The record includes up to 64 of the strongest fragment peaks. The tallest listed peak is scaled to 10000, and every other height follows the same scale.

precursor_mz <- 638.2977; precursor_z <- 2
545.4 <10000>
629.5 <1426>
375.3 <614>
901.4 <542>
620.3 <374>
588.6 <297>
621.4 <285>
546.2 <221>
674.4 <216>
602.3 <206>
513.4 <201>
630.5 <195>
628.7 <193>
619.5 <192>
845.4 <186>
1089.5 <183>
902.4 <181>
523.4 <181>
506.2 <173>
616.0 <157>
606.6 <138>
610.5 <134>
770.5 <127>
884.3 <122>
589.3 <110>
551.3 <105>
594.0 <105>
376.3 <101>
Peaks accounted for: 375.3 (y3 +PMK); 506.2 (y4 +M); 674.4 (y6 +PA); 545.4 (y10++); 602.3 (b6); 901.4 (b9 +PAM); 629.5 (p-H2O++); 376.3 (y3 M+1); 902.4 (b9 M+1)
Putative peptide: VSPM(ox)GNPAMPMK
Estimated probability: 0.99
Modified residues: oxidation on M4 | Precursor mass error: -1.0 ppm | Explained intensity: 79% | Bonds covered: 4 of 11 | Measured neutral mass: 1274.581 Da | Stretches of unproven order: V1-S2, P3-N6, P7-A8, P10-K12

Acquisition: Species in the dataset: Bathymodiolus thermophilus and Bathymodiolus azoricus. Experimental condition: material: gill tissue. Enzyme used for proteolysis: trypsin. Fragments were measured at unit resolution, so match them within 0.5 m/z.